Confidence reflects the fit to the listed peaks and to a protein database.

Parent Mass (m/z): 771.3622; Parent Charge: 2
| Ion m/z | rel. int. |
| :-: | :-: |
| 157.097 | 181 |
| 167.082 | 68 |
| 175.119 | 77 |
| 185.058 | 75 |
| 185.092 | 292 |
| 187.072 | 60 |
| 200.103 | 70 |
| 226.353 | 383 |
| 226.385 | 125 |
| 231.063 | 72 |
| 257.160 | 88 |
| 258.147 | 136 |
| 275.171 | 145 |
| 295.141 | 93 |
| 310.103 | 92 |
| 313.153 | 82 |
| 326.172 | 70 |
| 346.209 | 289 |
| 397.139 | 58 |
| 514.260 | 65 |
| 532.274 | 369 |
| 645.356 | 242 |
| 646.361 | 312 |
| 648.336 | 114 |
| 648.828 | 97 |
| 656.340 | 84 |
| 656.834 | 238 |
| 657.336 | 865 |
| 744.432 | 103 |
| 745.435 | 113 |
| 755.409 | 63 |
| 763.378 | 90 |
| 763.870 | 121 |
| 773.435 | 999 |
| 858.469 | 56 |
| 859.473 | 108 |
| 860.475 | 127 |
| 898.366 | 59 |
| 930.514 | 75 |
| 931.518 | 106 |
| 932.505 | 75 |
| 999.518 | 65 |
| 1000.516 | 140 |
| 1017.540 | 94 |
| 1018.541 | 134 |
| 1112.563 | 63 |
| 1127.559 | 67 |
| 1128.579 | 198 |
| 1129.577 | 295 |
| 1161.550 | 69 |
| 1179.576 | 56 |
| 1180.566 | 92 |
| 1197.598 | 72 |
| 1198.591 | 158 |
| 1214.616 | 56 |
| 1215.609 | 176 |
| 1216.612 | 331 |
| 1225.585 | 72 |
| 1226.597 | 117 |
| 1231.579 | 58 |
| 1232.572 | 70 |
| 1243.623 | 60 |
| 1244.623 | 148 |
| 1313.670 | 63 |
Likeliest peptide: DDPSQ[-17.0265]SANVLGEAQK
Confidence: 0.30
Other candidates: DDPSQSAN[-17.0265]VLGEAQK - 0.30
Neutral mass: 1540.710 Da
Peak annotations for the leading candidate: [(231.06, "b(2)+"), (257.16, "y(2)-H2O+"), (258.15, "y(2)-NH3+"), (275.17, "y(2)+"), (310.10, "b(3)-H2O+"), (346.21, "y(3)+"), (397.14, "b(4)-H2O+"), (514.26, "y(5)-H2O+"), (532.27, "y(5)+"), (645.36, "y(6)+"), (656.34, "y(13)++"), (744.43, "y(7)+"), (858.47, "y(8)+"), (999.52, "y(10)-NH3+"), (1127.56, "y(11)+"), (1197.60, "y(12)-NH3+"), (1214.62, "y(12)+")]

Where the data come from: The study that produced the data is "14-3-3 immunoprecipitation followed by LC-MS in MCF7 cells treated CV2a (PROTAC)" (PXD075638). The analysed material came from Homo sapiens. Recorded for this sample: strain: MCF7; material: cells; extract: pan-14-3-3 immunoprecipitation. Cleavage enzyme: trypsin. Data were collected with HCD fragmentation on Orbitrap Exploris 480.